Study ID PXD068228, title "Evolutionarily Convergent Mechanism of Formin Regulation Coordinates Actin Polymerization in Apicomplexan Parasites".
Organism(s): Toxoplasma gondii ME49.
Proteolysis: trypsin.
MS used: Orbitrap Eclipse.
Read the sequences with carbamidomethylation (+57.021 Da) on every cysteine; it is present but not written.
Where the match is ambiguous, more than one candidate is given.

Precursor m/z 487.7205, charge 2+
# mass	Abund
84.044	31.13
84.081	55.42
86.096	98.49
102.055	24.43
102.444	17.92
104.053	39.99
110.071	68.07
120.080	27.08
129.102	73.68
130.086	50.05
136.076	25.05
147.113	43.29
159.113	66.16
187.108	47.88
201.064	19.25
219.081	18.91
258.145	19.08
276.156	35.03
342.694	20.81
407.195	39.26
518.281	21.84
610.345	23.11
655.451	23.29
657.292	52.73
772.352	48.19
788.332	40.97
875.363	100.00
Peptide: VSMSYMEK
How sure: 0.99
Other candidates: n/a
PTMs: none
Elemental formula: C41H67N9O14S2
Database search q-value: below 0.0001
Protein: Microtubule-binding protein (TGME49_249990, A0A125YQ73)
Residues: 758-765
Taxon: Toxoplasma gondii
Order taken from the database: S4-Y5
Peak identities: 147.113 y1 | 276.156 y2 | 407.195 y3 | 657.292 y5 | 788.332 y6 | 875.363 y7 | 187.108 b2 | 129.102 y1-H2O | 130.086 y1-NH3 | 258.145 y2-H2O | 159.113 a2 | 219.081 internal-SM | 84.044 E-H2O immonium | 84.081 K-NH3 immonium | 102.055 E immonium | 104.053 M immonium | 136.076 Y immonium